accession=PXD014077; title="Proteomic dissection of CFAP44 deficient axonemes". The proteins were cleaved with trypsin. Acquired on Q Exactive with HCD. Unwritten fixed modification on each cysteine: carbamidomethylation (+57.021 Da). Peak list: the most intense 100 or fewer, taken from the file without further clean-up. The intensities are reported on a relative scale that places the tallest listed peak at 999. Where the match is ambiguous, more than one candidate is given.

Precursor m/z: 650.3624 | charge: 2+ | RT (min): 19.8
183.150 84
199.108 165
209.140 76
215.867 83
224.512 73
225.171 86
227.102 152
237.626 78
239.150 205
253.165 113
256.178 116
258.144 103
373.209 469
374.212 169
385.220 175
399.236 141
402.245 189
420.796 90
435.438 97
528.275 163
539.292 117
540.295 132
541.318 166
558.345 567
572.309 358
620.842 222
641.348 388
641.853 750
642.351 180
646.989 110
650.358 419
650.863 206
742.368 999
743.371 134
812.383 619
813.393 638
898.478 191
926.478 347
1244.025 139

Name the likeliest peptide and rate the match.
1) RLEEVDRNIR, 0.99

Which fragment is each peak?
b2-NH3+ (253.165), y3-NH3+ (385.220), b3+ (399.236), y3+ (402.245), b4+ (528.275), y4-NH3+ (541.318), y4+ (558.345), y9++ (572.309), precursor-H2O++ (641.348), precursor-NH3++ (641.853), precursor-NH3++ iso1 (642.351), precursor++ (650.358), precursor++ iso1 (650.863), b6+ (742.368), b6+ iso1 (743.371), b7+ (898.478)

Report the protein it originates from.
Paraflagellar rod protein 1D (LMXM_08_29_1750, E9ALP8), residues 446 to 455; it is shared, with other genes numbering 1.